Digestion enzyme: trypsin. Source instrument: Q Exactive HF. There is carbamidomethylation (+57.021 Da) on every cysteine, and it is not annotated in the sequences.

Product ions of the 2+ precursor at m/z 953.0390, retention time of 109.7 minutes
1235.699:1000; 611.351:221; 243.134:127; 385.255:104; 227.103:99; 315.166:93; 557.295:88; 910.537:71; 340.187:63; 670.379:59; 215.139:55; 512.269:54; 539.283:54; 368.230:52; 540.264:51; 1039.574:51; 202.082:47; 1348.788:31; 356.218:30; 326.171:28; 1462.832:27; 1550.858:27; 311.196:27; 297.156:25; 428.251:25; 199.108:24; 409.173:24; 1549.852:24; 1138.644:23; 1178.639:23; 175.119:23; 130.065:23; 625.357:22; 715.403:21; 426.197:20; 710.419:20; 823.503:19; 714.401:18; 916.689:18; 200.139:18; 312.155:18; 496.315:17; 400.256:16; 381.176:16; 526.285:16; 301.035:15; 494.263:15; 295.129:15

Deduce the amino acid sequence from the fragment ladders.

The precursor at m/z 953.0390, charge 2+, has a neutral mass of 1904.063 Da.

y fragments, read from the C-terminus, starting with one water and one proton (19.018):
y1 175.119: +156.101 = R
y3 385.255: +210.136 = a gap that may be L/I + P (this step gives no order)
y5 611.351: +226.096 = a gap that may be E + P (this step gives no order)
y6 710.419: +99.068 = V
y7 823.503: +113.084 = L/I
y8 910.537: +87.034 = S
y9 1039.574: +129.037 = E
y10 1138.644: +99.070 = V
y11 1235.699: +97.055 = P
y12 1348.788: +113.089 = L/I
y13 1462.832: +114.044 = N
y14 1549.852: +87.020 = S
What is left from the last y ion to MH+: 355.22 = a stretch that the mass alone does not identify

b series, N-terminal residue first, counted from a proton (1.007):
b2 243.134: +242.127 = a gap that may be E + L/I, or K + N (this step gives no order)
b3 356.218: +113.084 = L/I
b5 557.295: +201.077 = a gap that may be N + S (this step gives no order)
b6 670.379: +113.084 = L/I

From these steps alone: [242.127 Da]LSNLPVESLV[226.096 Da][210.136 Da]R. Any L could be I.

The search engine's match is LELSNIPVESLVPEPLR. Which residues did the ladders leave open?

LE accounts for the 242.127 gap (calc. 242.127).
PE accounts for the 226.096 gap (calc. 226.095).
PL accounts for the 210.136 gap (calc. 210.137).
The whole peptide comes to 1904.062 Da, against 1904.063 measured.

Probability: 99%
Fragment matches: y1+ +R (175.12), y3+ +PL (385.26), y5+ +PE (611.35), y6+ +V (710.42), y7+ +L (823.50), y8+ +S (910.54), y9+ +E (1039.57), y10+ +V (1138.64), y11+ +P (1235.70), y12+ +I (1348.79), y13+ +N (1462.83), y14+ +S (1549.85), b2+ +LE (243.13), b3+ +L (356.22), b5+ +SN (557.30), b6+ +I (670.38), y3-NH3+ (368.23), b5-H2O+ (539.28), b5-NH3+ (540.26), b11-NH3+ (1178.64), a2+ (215.14), PE-CO internal (199.11), SN internal (202.08), PE internal (227.10), LSN-H2O internal (297.16), LSN internal (315.17), PVE internal (326.17), EPL internal (340.19), LSNI internal (428.25), PVESL internal (526.29), PVESLV internal (625.36), y14+ isotope (1550.86)